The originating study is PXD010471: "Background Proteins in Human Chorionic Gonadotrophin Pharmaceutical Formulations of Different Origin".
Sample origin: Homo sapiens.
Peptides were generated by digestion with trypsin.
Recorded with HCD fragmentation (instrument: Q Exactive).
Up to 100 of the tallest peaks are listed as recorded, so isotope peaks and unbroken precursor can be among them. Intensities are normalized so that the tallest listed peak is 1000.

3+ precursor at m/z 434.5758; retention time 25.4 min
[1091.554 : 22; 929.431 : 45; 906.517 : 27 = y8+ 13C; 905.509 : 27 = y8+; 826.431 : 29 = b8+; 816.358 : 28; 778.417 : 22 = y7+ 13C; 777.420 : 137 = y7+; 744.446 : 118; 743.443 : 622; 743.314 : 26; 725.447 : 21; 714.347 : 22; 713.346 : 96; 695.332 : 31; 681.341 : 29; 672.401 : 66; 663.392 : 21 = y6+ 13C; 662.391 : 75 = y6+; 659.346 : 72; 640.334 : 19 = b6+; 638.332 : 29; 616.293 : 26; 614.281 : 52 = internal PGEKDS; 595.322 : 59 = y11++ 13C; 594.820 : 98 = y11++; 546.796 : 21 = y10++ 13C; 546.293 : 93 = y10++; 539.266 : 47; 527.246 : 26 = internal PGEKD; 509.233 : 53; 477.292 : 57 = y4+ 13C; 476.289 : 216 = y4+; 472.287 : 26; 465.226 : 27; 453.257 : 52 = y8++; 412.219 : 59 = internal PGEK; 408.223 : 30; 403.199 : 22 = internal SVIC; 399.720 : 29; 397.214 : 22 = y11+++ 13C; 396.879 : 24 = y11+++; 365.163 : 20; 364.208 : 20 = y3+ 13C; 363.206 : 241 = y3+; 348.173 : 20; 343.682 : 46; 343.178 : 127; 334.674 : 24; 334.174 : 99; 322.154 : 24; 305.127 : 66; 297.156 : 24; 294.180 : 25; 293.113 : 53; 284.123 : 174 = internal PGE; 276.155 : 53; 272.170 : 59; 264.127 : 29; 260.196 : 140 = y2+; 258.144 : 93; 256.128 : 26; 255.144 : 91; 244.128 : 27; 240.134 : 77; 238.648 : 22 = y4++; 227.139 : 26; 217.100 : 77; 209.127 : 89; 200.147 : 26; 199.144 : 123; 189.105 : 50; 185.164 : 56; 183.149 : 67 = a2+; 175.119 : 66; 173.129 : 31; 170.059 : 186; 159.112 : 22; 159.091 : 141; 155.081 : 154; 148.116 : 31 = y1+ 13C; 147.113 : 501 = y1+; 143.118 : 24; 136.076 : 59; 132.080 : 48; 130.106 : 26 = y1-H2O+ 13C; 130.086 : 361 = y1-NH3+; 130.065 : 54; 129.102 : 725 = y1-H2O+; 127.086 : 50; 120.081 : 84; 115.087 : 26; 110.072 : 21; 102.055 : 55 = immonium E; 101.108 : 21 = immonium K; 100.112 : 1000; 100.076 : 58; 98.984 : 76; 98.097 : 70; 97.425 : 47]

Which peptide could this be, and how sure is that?
IPGEKDSVICLK
Confidence in the match: 0.99